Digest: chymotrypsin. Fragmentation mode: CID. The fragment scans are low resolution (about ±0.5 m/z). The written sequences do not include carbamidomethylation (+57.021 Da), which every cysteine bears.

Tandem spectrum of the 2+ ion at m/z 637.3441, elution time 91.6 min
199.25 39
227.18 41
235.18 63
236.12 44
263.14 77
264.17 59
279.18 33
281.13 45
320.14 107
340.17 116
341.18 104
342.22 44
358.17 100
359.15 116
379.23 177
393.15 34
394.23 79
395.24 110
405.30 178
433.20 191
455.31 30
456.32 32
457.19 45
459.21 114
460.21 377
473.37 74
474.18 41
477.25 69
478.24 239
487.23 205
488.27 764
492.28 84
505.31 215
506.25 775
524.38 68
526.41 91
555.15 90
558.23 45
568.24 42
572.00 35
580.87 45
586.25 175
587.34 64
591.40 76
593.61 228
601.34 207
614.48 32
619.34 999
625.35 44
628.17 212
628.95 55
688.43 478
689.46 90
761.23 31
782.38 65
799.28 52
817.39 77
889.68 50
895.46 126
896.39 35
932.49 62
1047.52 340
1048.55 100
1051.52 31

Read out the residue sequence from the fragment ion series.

Since the precursor at m/z 637.3441 has charge 2+, its neutral mass is 1272.674 Da.

y ions, from the C-terminus, starting at water plus a proton (19.018):
y? 379.23: +360.21 = a gap, left open
y? 492.28: +113.05 = L/I
y? 591.40: +99.12 = V
y? 688.43: +97.03 = P
y? 817.39: +128.96 = E
y? 932.49: +115.10 = D
y? 1047.52: +115.03 = D
Final y -> MH+: 226.16 = a gap (could be E + P, or L/I + L/I, in either order)

b series, N-terminal end first, starting from the mass of a proton (1.007):
b2 227.18: +226.17 = a gap (could be E + P, or L/I + L/I, in either order)
b3 342.22: +115.04 = D
b4 457.19: +114.97 = D
b5 586.25: +129.06 = E
b7 782.38: +196.13 = a gap (could be P + V, in either order)
b8 895.46: +113.08 = L/I
b9 1051.52: +156.06 = R
Remainder from the last b ion to MH+ minus water: 204.15 = a gap (could be F + G, or G + M(+15.99), in either order)

From these steps alone: (226.17 Da)DDEPVLR(204.15 Da). Mass does not tell L from I, so L stands for either.

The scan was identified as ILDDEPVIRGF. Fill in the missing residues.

The gap of 226.17 is IL, calculated 226.168.
The gap of 204.15 is GF, calculated 204.090.
The whole peptide comes to 1272.671 Da, against 1272.674 measured.

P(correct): 99%
Labelled peaks: 199.25 a2 | 227.18 b2 | 342.22 b3 | 379.23 y3 | 457.19 b4 | 492.28 y4 | 524.38 y9(2+) | 526.41 b9(2+) | 568.24 b5-H2O | 580.87 y10(2+) | 586.25 b5 | 587.34 b5 isotope | 591.40 y5 | 628.17 precursor-H2O(2+) | 688.43 y6 | 689.46 y6 isotope | 782.38 b7 | 817.39 y7 | 895.46 b8 | 896.39 b8 isotope | 932.49 y8 | 1047.52 y9 | 1048.55 y9 isotope | 1051.52 b9